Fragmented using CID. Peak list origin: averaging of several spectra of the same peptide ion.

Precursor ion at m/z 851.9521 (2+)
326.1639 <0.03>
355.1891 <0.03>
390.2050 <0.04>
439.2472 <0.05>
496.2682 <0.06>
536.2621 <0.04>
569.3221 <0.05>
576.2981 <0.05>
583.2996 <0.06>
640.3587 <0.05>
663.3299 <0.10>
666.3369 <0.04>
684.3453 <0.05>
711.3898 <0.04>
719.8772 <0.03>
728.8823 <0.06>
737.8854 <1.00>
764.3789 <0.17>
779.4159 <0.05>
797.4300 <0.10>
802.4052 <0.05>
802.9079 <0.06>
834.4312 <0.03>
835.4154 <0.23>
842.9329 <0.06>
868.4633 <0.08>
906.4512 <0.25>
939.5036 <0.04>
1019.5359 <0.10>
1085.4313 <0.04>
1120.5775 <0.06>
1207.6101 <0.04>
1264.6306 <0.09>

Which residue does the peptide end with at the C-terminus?
R, arginine.

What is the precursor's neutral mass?
1701.890 Da [(m/z − 1.00728) × 2].

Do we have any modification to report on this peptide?
The answer is no.

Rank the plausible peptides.
VEPIGSTLAATSSVNTR - confident, 99%

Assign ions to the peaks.
y3 (390.2050); y5 (576.2981); y6 (663.3299); y7 (764.3789); y8 (835.4154); y9 (906.4512); y10 (1019.5359); y11 (1120.5775); y12 (1207.6101); y13 (1264.6306); y15++ (737.8854); y16++ (802.4052); b3 (326.1639); b4 (439.2472); b5 (496.2682); b6 (583.2996); b7 (684.3453); b8 (797.4300); b9 (868.4633); b10 (939.5036); y15-H2O++ (728.8823); b7-H2O (666.3369); b8-H2O (779.4159); precursor-H2O++ (842.9329); internal PIGS (355.1891); internal PIGSTL (569.3221); y16++ 13C (802.9079)